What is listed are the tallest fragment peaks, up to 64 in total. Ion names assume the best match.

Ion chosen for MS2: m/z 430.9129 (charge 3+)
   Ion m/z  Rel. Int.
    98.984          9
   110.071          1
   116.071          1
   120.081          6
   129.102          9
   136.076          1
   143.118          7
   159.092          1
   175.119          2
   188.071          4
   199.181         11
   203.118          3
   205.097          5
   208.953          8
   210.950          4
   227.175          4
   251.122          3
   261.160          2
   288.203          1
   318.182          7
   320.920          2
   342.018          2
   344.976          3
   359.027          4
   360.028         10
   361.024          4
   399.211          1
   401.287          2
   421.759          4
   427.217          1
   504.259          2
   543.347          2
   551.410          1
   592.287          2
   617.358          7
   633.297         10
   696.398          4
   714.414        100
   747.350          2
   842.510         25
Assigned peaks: y1 = 175.119; y2 = 288.203; y3 = 401.287; y5 = 617.358; y6 = 714.414; y7 = 842.510; y7^2+ = 421.759; b3 = 318.182; y6-H2O = 696.398; a2 = 143.118; internal-LL-CO = 199.181; internal-LL = 227.175; internal-IF = 261.160; internal-PSEL = 427.217; Imm-F = 120.081
Peptide matches:
- GIFMKPSELLR	0.98
Modified residues: none; Calculated monoisotopic mass: 1289.7166 Da; Precursor mass error: +0.2 ppm; Intensity explained: 66%; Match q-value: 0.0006; Taxon: Mus musculus; Residues the ladder does not order: G1-F3, S7-E8

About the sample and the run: Derived from Mus musculus. Dentaries cleaned, crushed, HCl-demineralised; pellet resuspended in ammonium bicarbonate/DTT/urea, trypsin digested; nano-LC C18 120 min gradient on Q Exactive, DDA top-10, label-free spectral counting. Recorded for this sample: strain: CBB6F1; material: mandible (dentary); genotype: wild type; treatment: post-mortem at 21 °C; time: 24 h post-mortem. Digested with trypsin. Spectra from Q Exactive.